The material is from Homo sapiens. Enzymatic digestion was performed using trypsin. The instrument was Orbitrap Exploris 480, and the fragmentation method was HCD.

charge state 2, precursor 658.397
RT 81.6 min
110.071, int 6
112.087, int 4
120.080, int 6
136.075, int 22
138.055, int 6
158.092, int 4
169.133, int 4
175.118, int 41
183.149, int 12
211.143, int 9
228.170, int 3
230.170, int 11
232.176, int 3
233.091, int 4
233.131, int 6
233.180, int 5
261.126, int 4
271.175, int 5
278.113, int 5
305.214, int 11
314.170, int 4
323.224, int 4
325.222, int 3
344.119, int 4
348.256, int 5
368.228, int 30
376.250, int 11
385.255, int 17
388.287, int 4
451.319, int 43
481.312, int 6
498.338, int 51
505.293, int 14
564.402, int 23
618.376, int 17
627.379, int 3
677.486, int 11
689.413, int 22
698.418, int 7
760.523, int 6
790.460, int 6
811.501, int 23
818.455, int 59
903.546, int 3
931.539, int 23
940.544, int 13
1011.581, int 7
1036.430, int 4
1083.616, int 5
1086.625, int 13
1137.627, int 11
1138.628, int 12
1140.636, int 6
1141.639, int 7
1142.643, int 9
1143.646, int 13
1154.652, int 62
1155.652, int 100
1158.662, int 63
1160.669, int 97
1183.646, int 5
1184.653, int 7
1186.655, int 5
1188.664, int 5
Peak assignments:
ion	m/z
imm(R-NH3)	112.087
y1-NH3	158.092
y1	175.118
y2-NH3	271.175
intact tag	305.214
ELA internal	314.170
a1	348.256
y3-NH3	368.228
b1	376.250
y3	385.255
y4-NH3	481.312
y4	498.338
b2	505.293
b3	618.376
y5	627.379
b4	689.413
y6	698.418
a5	790.460
y7	811.501
b5	818.455
a6	903.546
b6	931.539
y8	940.544
Match: (+304.21)-AELAELPLR, 99%
Share of listed intensity explained: 37% | Protein: Vacuolar protein sorting-associated protein 35 (VPS35, Q96QK1) | Protein's organism: Homo sapiens | Measured neutral mass: 1314.779 Da